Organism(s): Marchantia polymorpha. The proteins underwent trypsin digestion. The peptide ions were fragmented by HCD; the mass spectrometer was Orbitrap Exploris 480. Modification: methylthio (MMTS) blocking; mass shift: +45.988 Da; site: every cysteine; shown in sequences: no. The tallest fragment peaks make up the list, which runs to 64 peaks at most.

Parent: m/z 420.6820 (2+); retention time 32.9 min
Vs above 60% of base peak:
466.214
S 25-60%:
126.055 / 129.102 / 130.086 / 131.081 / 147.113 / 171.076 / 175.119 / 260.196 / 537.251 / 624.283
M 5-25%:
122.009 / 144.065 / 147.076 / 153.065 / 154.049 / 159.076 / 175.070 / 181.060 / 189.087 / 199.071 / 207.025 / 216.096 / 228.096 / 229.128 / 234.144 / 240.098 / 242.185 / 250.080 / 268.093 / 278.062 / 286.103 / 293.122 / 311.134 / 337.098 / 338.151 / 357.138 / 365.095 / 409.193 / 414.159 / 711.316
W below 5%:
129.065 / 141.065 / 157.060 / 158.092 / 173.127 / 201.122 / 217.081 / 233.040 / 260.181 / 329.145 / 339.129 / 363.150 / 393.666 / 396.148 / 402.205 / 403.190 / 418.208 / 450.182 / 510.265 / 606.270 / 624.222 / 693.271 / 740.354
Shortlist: {"ESSAGCLK": 0.99}
Formula: C32H57N9O13S2
Calculated monoisotopic mass: 839.3517 Da
Precursor error: -2.7 ppm
Measured neutral mass: 839.349 Da
Residues whose order the peaks leave open: none
Annotation: y1 147.113; y2 260.196; y3 409.193; y4 466.214; y5 537.251; y6 624.283; y7 711.316; b2 217.081; y1-H2O 129.102; y1-NH3 130.086; y2-H2O 242.185; y6-H2O 606.270; b2-H2O 199.071; b3-H2O 286.103; b4-H2O 357.138; b5-H2O 414.159; a2 189.087; int(AG) 129.065; int(SA-CO) 131.081; int(SA-H2O) 141.065; int(SS-CO) 147.076; int(SS-H2O) 157.060; int(SA) 159.076; int(SS) 175.070; int(GC) 207.025; int(SAG) 216.096; int(AGC) 278.062; int(SAGC) 365.095